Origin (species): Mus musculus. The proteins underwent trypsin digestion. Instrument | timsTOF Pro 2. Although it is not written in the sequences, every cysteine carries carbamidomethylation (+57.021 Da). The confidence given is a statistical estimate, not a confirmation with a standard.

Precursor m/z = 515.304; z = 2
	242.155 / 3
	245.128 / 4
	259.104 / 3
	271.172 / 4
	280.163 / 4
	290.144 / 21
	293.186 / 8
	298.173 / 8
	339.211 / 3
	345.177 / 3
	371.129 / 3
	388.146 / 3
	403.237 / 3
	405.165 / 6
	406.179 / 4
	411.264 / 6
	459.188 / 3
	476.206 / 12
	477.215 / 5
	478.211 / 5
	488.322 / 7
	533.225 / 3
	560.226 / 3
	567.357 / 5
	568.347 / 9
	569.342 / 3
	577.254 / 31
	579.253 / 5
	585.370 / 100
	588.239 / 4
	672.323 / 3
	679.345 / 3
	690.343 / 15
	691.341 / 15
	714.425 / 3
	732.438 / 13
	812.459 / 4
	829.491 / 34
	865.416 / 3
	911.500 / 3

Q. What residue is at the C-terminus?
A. Arginine [R].

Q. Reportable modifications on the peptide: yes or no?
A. No modifications to list.

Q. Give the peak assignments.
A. 488.322 y4; 585.370 y5; 293.186 y5^2; 732.438 y6; 829.491 y7; 298.173 b3; 271.172 y2-17; 567.357 y5-18; 568.347 y5-17; 714.425 y6-18; 812.459 y7-17; 280.163 b3-18; 245.128 PF internal

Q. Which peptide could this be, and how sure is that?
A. {"SLPFPTVLR": "99%"}

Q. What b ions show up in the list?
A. b3.